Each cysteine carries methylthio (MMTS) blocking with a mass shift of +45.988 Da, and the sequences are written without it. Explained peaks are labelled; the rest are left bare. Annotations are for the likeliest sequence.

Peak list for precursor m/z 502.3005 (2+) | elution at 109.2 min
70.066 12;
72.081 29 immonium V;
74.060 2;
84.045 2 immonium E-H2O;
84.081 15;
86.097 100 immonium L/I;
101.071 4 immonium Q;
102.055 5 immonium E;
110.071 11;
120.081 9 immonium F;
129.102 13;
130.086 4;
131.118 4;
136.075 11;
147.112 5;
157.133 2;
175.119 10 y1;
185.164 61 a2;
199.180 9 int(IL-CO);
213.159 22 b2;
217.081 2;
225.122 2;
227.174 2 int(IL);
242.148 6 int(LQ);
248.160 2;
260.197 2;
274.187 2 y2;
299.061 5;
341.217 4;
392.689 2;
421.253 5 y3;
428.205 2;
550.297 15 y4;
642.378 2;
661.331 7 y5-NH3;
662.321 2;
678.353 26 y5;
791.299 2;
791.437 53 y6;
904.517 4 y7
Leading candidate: VILQEFVR - firm
Mods: none
Chemical formula: C47H78N12O12
Precursor mass error: +0.2 ppm
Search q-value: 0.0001
Order not shown by the fragments: none

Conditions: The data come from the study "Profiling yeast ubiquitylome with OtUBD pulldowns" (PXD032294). Sample source (organism): Saccharomyces cerevisiae. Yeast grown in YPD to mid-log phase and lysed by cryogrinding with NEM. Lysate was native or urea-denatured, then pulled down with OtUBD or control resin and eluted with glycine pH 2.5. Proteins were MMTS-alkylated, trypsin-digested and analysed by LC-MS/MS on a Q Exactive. Sample conditions: material: whole cell lysate, affinity pulldown eluate; medium: YPD; time: mid-exponential phase. The protease used was trypsin. Acquisition was done on Q Exactive.